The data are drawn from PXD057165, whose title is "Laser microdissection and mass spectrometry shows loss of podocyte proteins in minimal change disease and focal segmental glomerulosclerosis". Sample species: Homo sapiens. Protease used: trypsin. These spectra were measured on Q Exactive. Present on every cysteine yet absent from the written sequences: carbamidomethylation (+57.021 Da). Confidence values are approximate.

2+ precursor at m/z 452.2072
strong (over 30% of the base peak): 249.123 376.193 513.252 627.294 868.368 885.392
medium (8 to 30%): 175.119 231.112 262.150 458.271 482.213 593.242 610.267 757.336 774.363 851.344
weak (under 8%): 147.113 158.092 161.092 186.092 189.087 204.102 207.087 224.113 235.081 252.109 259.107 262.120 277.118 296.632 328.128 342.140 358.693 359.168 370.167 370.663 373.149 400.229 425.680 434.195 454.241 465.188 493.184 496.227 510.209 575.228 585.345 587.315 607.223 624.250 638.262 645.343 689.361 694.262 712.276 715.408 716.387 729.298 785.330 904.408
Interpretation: EFNHNSR (99%)
Elemental formula: C37H54N14O13 | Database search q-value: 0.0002 | Protein: Complement factor H-related protein 5 (CFHR5, Q9BXR6) | Species: Homo sapiens | Neutral mass: 902.400 Da | Order not fixed by the main ion series: none
Annotation: 175.119 is y1 | 262.150 is y2 | 376.193 is y3 | 513.252 is y4 | 627.294 is y5 | 774.363 is y6 | 277.118 is b2 | 729.298 is b6 | 158.092 is y1-NH3 | 359.168 is y3-NH3 | 496.227 is y4-NH3 | 610.267 is y5-NH3 | 757.336 is y6-NH3 | 259.107 is b2-H2O | 373.149 is b3-H2O | 510.209 is b4-H2O | 624.250 is b5-H2O | 249.123 is a2 | 224.113 is int NH-CO | 252.109 is int NH | 262.120 is int FN